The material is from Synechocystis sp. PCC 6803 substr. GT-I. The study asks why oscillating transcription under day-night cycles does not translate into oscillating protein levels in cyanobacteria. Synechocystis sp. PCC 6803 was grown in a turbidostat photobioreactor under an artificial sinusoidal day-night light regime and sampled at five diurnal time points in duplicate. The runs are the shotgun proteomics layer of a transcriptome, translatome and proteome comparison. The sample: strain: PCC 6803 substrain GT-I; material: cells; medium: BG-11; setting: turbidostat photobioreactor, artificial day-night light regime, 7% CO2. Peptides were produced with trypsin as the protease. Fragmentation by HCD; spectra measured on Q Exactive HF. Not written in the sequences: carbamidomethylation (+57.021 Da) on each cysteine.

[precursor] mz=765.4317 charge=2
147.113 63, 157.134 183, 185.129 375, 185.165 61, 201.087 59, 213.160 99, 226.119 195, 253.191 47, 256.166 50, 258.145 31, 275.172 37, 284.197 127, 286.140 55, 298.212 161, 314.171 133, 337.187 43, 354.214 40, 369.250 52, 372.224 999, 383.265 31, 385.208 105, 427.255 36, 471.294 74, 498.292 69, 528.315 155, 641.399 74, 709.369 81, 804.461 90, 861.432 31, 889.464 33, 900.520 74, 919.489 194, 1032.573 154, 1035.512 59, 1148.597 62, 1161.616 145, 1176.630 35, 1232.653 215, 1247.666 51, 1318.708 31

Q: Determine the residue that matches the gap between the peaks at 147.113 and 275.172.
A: Taking the difference yields 128.059, in agreement with glutamine (Q), residue mass 128.059.

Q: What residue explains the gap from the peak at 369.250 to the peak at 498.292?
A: The residue mass of glutamate (E) is 129.043, which matches the gap of 129.042.

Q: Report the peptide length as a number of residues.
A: Residue count: 14.

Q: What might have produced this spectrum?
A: LAIAELDYLGVPQK (confident, 99%)

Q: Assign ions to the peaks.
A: 147.113: y1; 275.172: y2; 372.224: y3; 471.294: y4; 528.315: y5; 641.399: y6; 804.461: y7; 919.489: y8; 1032.573: y9; 1161.616: y10; 1232.653: y11; 185.129: b2; 298.212: b3; 369.250: b4; 498.292: b5; 889.464: b8; 258.145: y2-NH3; 354.214: y3-H2O; 157.134: a2; 201.087: internal-AE; 226.119: internal-PQ; 256.166: internal-AIA; 314.171: internal-IAE; 385.208: internal-AIAE; 427.255: internal-IAEL

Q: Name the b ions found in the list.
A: b2, b3, b4, b5 and b8.

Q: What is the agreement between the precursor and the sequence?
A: Calculation gives m/z 765.4323, hence an error of -0.8 ppm.

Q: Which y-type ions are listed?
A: y1, y2, y3, y4, y5, y6, y7, y8, y9, y10 and y11.